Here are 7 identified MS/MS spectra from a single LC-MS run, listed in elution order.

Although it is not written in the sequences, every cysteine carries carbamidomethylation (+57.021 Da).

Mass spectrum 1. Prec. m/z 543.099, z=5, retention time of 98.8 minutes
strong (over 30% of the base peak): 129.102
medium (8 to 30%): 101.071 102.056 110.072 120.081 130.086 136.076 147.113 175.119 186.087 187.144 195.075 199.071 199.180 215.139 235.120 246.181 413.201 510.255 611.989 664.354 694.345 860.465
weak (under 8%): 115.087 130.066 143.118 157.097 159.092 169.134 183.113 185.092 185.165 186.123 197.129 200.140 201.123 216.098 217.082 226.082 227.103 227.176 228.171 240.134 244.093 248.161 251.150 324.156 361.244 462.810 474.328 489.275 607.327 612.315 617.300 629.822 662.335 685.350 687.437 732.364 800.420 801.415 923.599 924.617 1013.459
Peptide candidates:
1) VKANLEKAKQTLENERGELANEVK - fairly high
Calculated mass: 2710.4614 Da
Protein match: Myosin-9 (MYH9, P35579)
Fragment annotation: 129.102 = y1-H2O, 147.113 = y1, 130.086 = y1-NH3, 102.056 = imm E, 246.181 = y2, 101.071 = imm Q, 694.345 = y12²⁺, 801.415 = y14²⁺, 228.171 = b2, 629.822 = y11²⁺

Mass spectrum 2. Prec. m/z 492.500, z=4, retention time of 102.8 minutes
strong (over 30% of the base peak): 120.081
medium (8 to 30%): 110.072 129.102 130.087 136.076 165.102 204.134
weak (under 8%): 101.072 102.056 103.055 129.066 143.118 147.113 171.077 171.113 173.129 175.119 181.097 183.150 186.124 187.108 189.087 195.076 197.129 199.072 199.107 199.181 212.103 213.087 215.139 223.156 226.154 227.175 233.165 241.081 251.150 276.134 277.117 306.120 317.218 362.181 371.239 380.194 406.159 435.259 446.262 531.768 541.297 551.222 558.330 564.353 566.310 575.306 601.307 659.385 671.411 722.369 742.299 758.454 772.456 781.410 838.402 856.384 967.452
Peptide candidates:
1) FQ(+0.98)ESEERPKLFEELGK - high
Calculated mass: 1965.9684 Da
Protein match: Heat shock 70 kDa protein 4 (HSPA4, P34932)
Fragment annotation: 120.081 = imm F, 129.102 = y1-H2O, 204.134 = y2, 130.087 = y1-NH3, 102.056 = imm E, 147.113 = y1, 317.218 = y3, 722.369 = y6, 186.124 = y2-H2O, 143.118 = int. LG-CO, 277.117 = b2, 781.410 = y13²⁺, 226.154 = int. PK, 575.306 = y5, 406.159 = b3, 446.262 = y4, 187.108 = y2-NH3, 171.113 = int. LG

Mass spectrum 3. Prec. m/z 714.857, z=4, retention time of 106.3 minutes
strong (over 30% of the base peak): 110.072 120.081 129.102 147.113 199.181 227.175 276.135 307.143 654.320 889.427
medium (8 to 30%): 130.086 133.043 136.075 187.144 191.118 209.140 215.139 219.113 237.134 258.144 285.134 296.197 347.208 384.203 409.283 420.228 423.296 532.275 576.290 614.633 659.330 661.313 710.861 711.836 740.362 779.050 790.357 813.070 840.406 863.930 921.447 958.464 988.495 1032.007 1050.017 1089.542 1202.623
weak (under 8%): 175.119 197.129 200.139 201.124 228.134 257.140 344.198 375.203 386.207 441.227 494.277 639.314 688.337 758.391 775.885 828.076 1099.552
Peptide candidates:
1) FAGVFHVEKN(+0.98)GRYSISRTEAADLCK - fairly high
Calculated mass: 2855.4025 Da
Protein match: CD44 antigen (CD44, P16070)
Fragment annotation: 120.081 = imm F, 129.102 = y1-H2O, 276.135 = b3, 110.072 = imm H, 147.113 = y1, 307.143 = y2, 191.118 = a2, 219.113 = b2, 130.086 = y1-NH3, 285.134 = int. FH, 576.290 = y15³⁺, 133.043 = imm C(cam), 347.208 = a4, 863.930 = y15²⁺, 420.228 = y3, 921.447 = y16²⁺, 384.203 = int. VFH, 209.140 = int. HV-CO, 813.070 = b22³⁺, 614.633 = y16³⁺, 779.050 = y20³⁺, 237.134 = int. HV, 1050.017 = y18²⁺, 136.075 = imm Y, 659.330 = b6, 258.144 = int. EK, 441.227 = int. GVFH, 257.140 = int. FH-CO, 228.134 = int. AGV, 1099.552 = y19²⁺, 201.124 = int. SI, 375.203 = b4, 828.076 = y21³⁺

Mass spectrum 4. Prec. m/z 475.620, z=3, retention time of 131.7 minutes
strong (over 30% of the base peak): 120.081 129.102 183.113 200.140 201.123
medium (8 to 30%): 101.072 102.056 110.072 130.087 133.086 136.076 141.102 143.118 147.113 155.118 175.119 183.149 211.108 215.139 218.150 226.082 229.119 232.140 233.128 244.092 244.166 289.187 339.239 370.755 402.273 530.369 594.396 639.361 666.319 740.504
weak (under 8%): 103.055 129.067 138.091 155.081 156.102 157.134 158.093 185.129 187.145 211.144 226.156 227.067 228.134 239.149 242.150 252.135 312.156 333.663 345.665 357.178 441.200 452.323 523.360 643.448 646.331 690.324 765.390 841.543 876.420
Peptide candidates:
1) NLQDLTPLKLAAK - high
Calculated mass: 1423.8399 Da
Protein match: Transient receptor potential cation channel subfamily V member 2 (TRPV2, Q9Y5S1)
Fragment annotation: 129.102 = y1-H2O, 200.140 = a2, 201.123 = y2-NH3, 740.504 = y7, 147.113 = y1, 130.087 = y1-NH3, 370.755 = y7²⁺, 101.072 = imm Q, 402.273 = y4, 339.239 = int. PLK, 530.369 = y5, 218.150 = y2, 289.187 = y3, 594.396 = int. PLKLAA, 211.108 = b2-NH3, 452.323 = int. PLKL, 643.448 = y6, 841.543 = y8, 523.360 = int. PLKLA, 357.178 = int. LQD, 765.390 = b7-NH3, 228.134 = b2

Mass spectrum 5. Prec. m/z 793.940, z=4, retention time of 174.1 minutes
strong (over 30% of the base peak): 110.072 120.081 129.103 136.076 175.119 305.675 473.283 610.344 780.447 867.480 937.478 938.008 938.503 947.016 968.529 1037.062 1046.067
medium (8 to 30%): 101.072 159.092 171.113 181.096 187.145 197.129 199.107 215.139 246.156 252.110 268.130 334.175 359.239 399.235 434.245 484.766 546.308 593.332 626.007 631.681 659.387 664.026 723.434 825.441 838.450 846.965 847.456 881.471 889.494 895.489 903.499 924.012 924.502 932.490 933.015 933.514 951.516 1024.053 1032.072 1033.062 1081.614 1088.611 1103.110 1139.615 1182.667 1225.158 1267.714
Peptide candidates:
1) RLEFLYDKLREQTLSPTITSGLHNIAR via the M+1 peak - fairly high
Calculated mass: 3170.7200 Da
Protein match: Protein transport protein Sec31A (SEC31A, O94979)
Fragment annotation: 968.529 = y9, 867.480 = y8, 110.072 = imm H, 938.503 = b24³⁺, 610.344 = y5, 780.447 = y7, 1037.062 = b17-H2O²⁺, 937.478 = b7, 947.016 = b15²⁺, 938.008 = b15-H2O²⁺, 175.119 = y1, 473.283 = y4, 120.081 = imm F, 136.076 = imm Y, 305.675 = y5²⁺, 1046.067 = b17²⁺, 903.499 = b14²⁺, 1081.614 = y10, 199.107 = int. PT, 171.113 = int. GL, 723.434 = y6, 484.766 = y9²⁺, 659.387 = b5, 181.096 = int. PT-H2O, 197.129 = int. TL-H2O, 434.245 = y8²⁺, 359.239 = y3, 399.235 = b3, 838.450 = y22³⁺, 215.139 = int. TL, 246.156 = y2, 101.072 = imm Q, 1182.667 = y11, 546.308 = b4, 187.145 = int. TL-CO, 252.110 = int. HN, 846.965 = b13²⁺, 631.681 = b15³⁺, 664.026 = b16³⁺, 1225.158 = b21²⁺

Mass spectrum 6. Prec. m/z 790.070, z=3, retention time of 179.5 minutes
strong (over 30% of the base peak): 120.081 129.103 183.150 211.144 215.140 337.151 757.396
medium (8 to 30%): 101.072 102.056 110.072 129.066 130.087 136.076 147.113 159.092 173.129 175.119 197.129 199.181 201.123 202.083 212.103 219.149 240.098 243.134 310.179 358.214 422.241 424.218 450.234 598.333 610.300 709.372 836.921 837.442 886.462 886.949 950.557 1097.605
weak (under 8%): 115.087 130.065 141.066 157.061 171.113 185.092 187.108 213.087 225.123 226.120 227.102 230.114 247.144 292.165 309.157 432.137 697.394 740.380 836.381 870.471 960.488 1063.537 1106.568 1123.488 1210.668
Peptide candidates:
1) (-17.03)-QQPLFVSGGDDYKIKVWNYK - high
Calculated mass: 2367.1899 Da
Protein match: Coatomer subunit alpha (COPA, P53621)
Fragment annotation: 129.103 = y1-H2O, 120.081 = imm F, 337.151 = b3, 136.076 = imm Y, 450.234 = b4, 358.214 = int. PLF, 836.921 = y14²⁺, 610.300 = y4, 240.098 = b2, 422.241 = a4, 147.113 = y1, 202.083 = int. SGG, 159.092 = imm W, 709.372 = y5, 130.087 = y1-NH3, 886.462 = y15²⁺, 310.179 = y2, 424.218 = y3, 101.072 = imm Q, 950.557 = y7, 212.103 = a2, 309.157 = a3, 292.165 = y2-H2O

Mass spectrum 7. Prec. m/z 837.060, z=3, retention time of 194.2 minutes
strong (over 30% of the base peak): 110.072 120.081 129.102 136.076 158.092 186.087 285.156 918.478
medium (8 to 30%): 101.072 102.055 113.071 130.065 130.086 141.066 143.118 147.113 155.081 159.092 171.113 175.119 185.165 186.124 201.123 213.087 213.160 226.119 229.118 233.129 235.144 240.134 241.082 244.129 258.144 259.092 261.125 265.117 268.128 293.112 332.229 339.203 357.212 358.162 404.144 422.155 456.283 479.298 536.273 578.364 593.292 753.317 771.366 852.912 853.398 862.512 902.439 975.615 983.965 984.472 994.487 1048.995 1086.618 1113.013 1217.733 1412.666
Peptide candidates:
1) NAVEEYVYEFRDKLCGPYEK - high
Calculated mass: 2508.1631 Da
Protein match: Heat shock protein 105 kDa (HSPH1, Q92598)
Fragment annotation: 158.092 = a2, 186.087 = b2, 136.076 = imm Y, 129.102 = y1-H2O, 285.156 = b3, 120.081 = imm F, 593.292 = y5, 984.472 = y15²⁺ M+1, 357.212 = int. DKL, 1113.013 = y17²⁺, 852.912 = y13²⁺, 147.113 = y1, 258.144 = y2-H2O, 268.128 = b3-NH3, 130.086 = y1-NH3, 102.055 = imm E, 983.965 = y15²⁺, 422.155 = int. EEY, 358.162 = int. VEE, 753.317 = y6, 902.439 = y14²⁺, 536.273 = y4, 404.144 = int. EEY-H2O, 771.366 = y12²⁺, 994.487 = y8

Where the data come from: The sample was sourced from Homo sapiens. Digestion: trypsin. Fragmentation type: HCD.